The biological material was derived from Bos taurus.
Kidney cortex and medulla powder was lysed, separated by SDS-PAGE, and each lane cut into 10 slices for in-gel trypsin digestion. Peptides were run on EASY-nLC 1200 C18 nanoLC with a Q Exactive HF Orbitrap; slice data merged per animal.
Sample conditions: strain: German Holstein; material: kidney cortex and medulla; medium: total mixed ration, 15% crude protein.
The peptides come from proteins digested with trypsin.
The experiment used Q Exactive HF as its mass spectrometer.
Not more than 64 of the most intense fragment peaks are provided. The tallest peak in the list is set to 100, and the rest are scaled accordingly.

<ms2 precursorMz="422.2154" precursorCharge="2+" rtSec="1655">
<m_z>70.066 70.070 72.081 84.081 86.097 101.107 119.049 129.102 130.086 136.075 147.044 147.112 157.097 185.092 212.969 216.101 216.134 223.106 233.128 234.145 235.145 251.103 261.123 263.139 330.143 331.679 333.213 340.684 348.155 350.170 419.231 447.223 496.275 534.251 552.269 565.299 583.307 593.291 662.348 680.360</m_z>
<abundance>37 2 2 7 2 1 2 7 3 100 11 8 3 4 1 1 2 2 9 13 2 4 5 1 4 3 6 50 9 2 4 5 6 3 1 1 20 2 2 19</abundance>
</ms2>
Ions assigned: y1 at 147.112, y2 at 234.145, y3 at 333.213, y4 at 496.275, y5 at 583.307, y6 at 680.360, y6++ at 340.684, b2 at 261.123, b3 at 348.155, y1-H2O at 129.102, y1-NH3 at 130.086, y2-H2O at 216.134, y5-H2O at 565.299, y6-H2O at 662.348, y6-H2O++ at 331.679, b3-H2O at 330.143, a2 at 233.128, int. PS-CO at 157.097, int. PS at 185.092, int. SY-CO at 223.106, int. YV-CO at 235.145, int. SY at 251.103, int. YV at 263.139, int. SYV at 350.170, int. PSYV at 447.223, int. PSYVS at 534.251, imm(P) at 70.066, imm(V) at 72.081, imm(K-NH3) at 84.081, imm(K) at 101.107, imm(Y) at 136.075
Peptide matches:
* YPSYVSK, probability 99%
Modified residues: none | Monoisotopic mass: 842.4174 Da | Cleavages seen: 6 of 6 | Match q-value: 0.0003 | Source protein: Biphenyl hydrolase like (BPHL, F1MFG7) | Protein positions: 164-170 | Order not fixed by the main ion series: none